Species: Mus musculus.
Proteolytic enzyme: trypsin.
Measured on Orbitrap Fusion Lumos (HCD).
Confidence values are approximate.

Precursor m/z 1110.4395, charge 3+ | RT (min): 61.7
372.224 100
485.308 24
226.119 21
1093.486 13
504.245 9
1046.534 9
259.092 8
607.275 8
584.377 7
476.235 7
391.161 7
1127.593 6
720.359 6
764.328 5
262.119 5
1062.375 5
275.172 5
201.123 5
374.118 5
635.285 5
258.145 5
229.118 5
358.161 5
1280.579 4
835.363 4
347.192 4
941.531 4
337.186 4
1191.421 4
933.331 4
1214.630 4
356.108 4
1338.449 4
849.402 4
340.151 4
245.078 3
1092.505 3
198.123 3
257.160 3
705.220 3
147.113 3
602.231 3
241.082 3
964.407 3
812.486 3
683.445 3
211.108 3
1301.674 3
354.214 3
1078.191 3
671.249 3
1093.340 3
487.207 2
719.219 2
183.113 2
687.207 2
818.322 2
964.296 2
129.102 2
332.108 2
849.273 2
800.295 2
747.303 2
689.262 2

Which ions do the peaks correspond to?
[(147.11, "y1"), (275.17, "y2"), (372.22, "y3"), (485.31, "y4"), (584.38, "y5"), (683.45, "y6"), (812.49, "y7"), (941.53, "y8"), (1127.59, "y10"), (1214.63, "y11"), (229.12, "b2"), (358.16, "b3"), (487.21, "b4"), (602.23, "b5"), (689.26, "b6"), (933.33, "b8"), (1062.38, "b9"), (1191.42, "b10"), (1338.45, "b11"), (129.10, "y1-H2O"), (257.16, "y2-H2O"), (258.15, "y2-NH3"), (354.21, "y3-H2O"), (211.11, "b2-H2O"), (340.15, "b3-H2O"), (671.25, "b6-H2O"), (800.30, "b7-H2O"), (201.12, "a2"), (198.12, "internal-PQ-CO"), (226.12, "internal-PQ"), (241.08, "internal-EE-H2O"), (245.08, "internal-ED"), (259.09, "internal-EE"), (332.11, "internal-EDS"), (356.11, "internal-EED-H2O"), (374.12, "internal-EED")]

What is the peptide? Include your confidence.
EVEEDSEDEEM[Oxidation]SEDEDDSSGEEEVVIPQK - 99%

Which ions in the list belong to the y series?
y1, y2, y3, y4, y5, y6, y7, y8, y10 and y11.

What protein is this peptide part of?
Nucleolin (Ncl, P09405), residues 23 to 51.

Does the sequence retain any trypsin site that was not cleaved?
No missed sites.